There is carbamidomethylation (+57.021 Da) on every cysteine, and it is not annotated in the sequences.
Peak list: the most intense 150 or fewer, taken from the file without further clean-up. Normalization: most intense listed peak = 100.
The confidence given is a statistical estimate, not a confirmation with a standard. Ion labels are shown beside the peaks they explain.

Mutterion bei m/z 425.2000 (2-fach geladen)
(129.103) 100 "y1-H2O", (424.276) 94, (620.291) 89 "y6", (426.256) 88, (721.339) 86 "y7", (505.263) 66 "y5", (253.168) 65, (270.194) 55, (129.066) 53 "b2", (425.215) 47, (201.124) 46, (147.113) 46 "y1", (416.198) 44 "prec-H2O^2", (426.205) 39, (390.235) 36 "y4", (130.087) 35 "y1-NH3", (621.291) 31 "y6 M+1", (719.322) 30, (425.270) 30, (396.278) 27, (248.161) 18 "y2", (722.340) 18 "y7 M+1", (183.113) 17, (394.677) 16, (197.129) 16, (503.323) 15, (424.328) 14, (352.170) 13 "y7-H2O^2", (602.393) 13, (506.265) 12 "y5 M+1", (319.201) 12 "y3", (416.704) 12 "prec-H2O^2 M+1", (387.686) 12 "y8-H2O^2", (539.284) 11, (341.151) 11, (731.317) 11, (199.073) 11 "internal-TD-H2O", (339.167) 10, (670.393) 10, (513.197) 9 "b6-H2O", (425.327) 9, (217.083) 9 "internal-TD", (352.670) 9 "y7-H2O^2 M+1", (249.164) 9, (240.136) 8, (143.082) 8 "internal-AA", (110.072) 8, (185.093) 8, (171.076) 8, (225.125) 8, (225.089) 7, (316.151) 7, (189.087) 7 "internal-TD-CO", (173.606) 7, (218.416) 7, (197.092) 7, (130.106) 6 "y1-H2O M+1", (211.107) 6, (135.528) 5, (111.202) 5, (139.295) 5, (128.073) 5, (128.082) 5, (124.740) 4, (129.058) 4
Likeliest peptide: GATDDAATK - good
Modifications: none | Elemental formula: C33H56N10O16 | Precursor error: -2.5 ppm | Bonds covered: 7 of 8 | Source protein: Mesencephalic astrocyte-derived neurotrophic factor (MANF, P55145) | Location: 79-87 | Observed mass: 848.385 Da | Residues whose order the peaks leave open: G1-A2

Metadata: The sample was prepared from Homo sapiens. The fragments were produced by HCD.